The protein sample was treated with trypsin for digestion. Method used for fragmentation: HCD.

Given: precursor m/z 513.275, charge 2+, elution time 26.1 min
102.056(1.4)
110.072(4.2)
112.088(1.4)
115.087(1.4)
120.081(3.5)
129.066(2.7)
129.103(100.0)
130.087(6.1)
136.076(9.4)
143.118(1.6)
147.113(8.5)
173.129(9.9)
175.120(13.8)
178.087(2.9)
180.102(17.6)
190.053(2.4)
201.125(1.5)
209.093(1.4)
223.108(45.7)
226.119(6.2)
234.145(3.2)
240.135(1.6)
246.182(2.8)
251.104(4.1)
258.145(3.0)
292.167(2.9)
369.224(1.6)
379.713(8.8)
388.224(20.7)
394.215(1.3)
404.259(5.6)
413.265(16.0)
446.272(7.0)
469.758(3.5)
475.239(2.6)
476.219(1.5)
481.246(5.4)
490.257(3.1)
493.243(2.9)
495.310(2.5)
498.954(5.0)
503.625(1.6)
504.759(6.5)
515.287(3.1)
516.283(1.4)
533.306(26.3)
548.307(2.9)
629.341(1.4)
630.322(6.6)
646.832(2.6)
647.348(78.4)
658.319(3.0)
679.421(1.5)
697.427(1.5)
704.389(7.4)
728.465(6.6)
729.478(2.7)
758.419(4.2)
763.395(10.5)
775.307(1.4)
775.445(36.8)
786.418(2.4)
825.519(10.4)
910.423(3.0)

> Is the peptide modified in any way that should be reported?
Negative.

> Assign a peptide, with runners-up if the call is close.
SYKNSGTIR 99%

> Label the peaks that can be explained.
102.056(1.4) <unassigned>
110.072(4.2) <unassigned>
112.088(1.4) <imm. R-NH3>
115.087(1.4) <unassigned>
120.081(3.5) <unassigned>
129.066(2.7) <unassigned>
129.103(100.0) <unassigned>
130.087(6.1) <unassigned>
136.076(9.4) <imm. Y>
143.118(1.6) <unassigned>
147.113(8.5) <unassigned>
173.129(9.9) <unassigned>
175.120(13.8) <y_1>
178.087(2.9) <unassigned>
180.102(17.6) <unassigned>
190.053(2.4) <unassigned>
201.125(1.5) <unassigned>
209.093(1.4) <unassigned>
223.108(45.7) <a_2>
226.119(6.2) <unassigned>
234.145(3.2) <unassigned>
240.135(1.6) <unassigned>
246.182(2.8) <unassigned>
251.104(4.1) <b_2>
258.145(3.0) <unassigned>
292.167(2.9) <internal YK>
369.224(1.6) <unassigned>
379.713(8.8) <y_7-NH3²⁺>
388.224(20.7) <y_7²⁺>
394.215(1.3) <unassigned>
404.259(5.6) <unassigned>
413.265(16.0) <unassigned>
446.272(7.0) <y_4>
469.758(3.5) <y_8²⁺>
475.239(2.6) <unassigned>
476.219(1.5) <b_4-NH3>
481.246(5.4) <unassigned>
490.257(3.1) <unassigned>
493.243(2.9) <b_4>
495.310(2.5) <unassigned>
498.954(5.0) <unassigned>
503.625(1.6) <unassigned>
504.759(6.5) <precursor-NH3²⁺>
515.287(3.1) <unassigned>
516.283(1.4) <y_5-NH3>
533.306(26.3) <y_5>
548.307(2.9) <unassigned>
629.341(1.4) <y_6-H2O>
630.322(6.6) <y_6-NH3>
646.832(2.6) <unassigned>
647.348(78.4) <y_6>
658.319(3.0) <unassigned>
679.421(1.5) <unassigned>
697.427(1.5) <unassigned>
704.389(7.4) <unassigned>
728.465(6.6) <unassigned>
729.478(2.7) <unassigned>
758.419(4.2) <y_7-NH3>
763.395(10.5) <unassigned>
775.307(1.4) <unassigned>
775.445(36.8) <y_7>
786.418(2.4) <unassigned>
825.519(10.4) <unassigned>
910.423(3.0) <unassigned>

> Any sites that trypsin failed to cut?
It contains 1, located after K3.